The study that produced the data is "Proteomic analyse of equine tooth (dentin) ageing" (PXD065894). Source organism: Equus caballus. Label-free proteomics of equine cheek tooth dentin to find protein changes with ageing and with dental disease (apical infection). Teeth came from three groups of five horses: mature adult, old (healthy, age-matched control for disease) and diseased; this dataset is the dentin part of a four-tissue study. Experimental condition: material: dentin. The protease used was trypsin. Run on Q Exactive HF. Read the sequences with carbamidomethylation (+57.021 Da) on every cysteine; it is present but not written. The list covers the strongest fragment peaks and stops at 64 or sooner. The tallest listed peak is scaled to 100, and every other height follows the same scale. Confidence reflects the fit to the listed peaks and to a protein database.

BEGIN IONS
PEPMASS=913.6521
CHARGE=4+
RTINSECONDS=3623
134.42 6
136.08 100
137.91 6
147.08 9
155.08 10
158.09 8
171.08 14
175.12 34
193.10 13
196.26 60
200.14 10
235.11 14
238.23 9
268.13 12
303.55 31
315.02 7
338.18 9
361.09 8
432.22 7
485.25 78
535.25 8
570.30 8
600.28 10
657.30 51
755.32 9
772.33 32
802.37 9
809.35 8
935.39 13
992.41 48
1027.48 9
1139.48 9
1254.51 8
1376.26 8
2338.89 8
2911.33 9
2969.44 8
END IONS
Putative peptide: GSQGSQGPAGPP[Oxidation]GPP[Oxidation]GPP[Oxidation]GPPGPSGGGYDFGYDGDFYR
Match probability: 5%
Runners-up: GSQGSQGPAGPP[Oxidation]GPP[Oxidation]GPPGPP[Oxidation]GPSGGGYDFGYDGDFYR 5%; GSQGSQGPAGPP[Oxidation]GPPGPP[Oxidation]GPP[Oxidation]GPSGGGYDFGYDGDFYR 5%; GSQGSQGPAGPPGPP[Oxidation]GPP[Oxidation]GPP[Oxidation]GPSGGGYDFGYDGDFYR 5%; something unlisted 80%
The doubt is over which residue is modified.
Peaks accounted for, taking the likeliest candidate: [(136.08, "Y immonium"), (155.08, "internal GP"), (158.09, "y1-NH3"), (171.08, "internal P[Oxidation]G"), (175.12, "y1"), (268.13, "internal GPP[Oxidation]"), (338.18, "y2"), (485.25, "y3"), (535.25, "internal PP[Oxidation]GPP[Oxidation]G"), (600.28, "y4"), (657.30, "y5"), (772.33, "y6"), (809.35, "b10-H2O"), (935.39, "y7"), (992.41, "y8"), (1139.48, "y9"), (1254.51, "y10")]